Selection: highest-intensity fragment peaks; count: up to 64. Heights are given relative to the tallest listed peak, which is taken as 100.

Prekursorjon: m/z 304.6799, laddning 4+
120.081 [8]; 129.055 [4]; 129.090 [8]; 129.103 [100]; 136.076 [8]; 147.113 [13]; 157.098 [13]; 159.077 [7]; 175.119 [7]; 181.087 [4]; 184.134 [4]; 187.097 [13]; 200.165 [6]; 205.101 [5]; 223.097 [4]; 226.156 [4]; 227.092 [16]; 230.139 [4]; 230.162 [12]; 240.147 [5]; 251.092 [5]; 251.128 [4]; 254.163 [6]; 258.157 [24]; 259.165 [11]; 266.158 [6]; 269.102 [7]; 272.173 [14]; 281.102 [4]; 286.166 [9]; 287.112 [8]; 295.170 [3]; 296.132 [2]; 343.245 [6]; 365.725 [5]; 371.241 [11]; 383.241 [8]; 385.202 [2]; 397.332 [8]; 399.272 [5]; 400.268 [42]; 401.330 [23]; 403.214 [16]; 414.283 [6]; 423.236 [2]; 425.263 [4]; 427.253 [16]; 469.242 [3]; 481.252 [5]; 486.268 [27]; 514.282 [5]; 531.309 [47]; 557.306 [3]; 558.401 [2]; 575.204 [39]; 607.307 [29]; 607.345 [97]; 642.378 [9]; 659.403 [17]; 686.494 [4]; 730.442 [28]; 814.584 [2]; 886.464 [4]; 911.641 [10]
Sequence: RTLDAKMPRK [firm, 99%]
Precursor mass error: -1.0 ppm | Share of listed intensity explained: 45% | Protein: La-related protein 1 (LARP1, Q6PKG0) | Position in protein: 808-817 | Measured neutral mass: 1214.690 Da
Peak annotations:
129.103 y(1)-H2O
531.309 y(4)
400.268 y(3)
730.442 y(6)
486.268 b(4)
258.157 b(2)
659.403 y(5)
147.113 y(1)
230.162 a(2)
371.241 b(3)
642.378 y(5)-NH3
383.241 y(3)-NH3
343.245 a(3)
266.158 y(4)++
240.147 b(2)-H2O
514.282 y(4)-NH3
365.725 y(6)++
557.306 b(5)
469.242 b(4)-NH3
423.236 y(7)++
385.202 MPR internal

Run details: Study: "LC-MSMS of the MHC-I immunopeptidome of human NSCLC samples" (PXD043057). Source organism: Homo sapiens. Experimental condition: material: lung tumor tissue; clinical group: non-small cell lung carcinoma; extract: MHC class I immunoprecipitation (W6/32), eluted peptides. Enzyme: none (no digestion step). The instrument used was orbitrap.